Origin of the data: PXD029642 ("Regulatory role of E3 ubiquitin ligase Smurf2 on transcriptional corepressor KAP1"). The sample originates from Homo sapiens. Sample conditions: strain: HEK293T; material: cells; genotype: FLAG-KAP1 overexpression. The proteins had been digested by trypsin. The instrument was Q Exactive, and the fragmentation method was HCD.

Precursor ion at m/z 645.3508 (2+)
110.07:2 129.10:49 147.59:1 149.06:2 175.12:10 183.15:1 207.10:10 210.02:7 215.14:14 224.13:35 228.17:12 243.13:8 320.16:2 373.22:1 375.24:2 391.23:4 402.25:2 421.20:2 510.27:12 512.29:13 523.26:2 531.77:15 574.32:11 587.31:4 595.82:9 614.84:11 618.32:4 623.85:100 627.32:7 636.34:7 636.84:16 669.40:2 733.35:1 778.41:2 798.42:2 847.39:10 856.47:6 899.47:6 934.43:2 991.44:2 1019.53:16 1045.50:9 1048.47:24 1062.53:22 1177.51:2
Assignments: 1062.53 = y8, 636.84 = precursor-NH3²⁺, 531.77 = y8²⁺, 512.29 = y4, 228.17 = b2, 175.12 = y1, 1045.50 = y8-NH3, 595.82 = y9²⁺, 627.32 = y5, 636.34 = precursor-H2O²⁺, 899.47 = y7, 587.31 = y9-NH3²⁺, 391.23 = b3, 798.42 = y6, 523.26 = y8-NH3²⁺, 375.24 = y3, 778.41 = b6, 110.07 = imm(H)
Interpretation: VKYTK(+43.01)DHTVR
Reliability: probable
Modifications: carbamylation on K5 | Monoisotopic mass: 1288.6888 Da | Backbone bonds with an ion: 8 of 9 | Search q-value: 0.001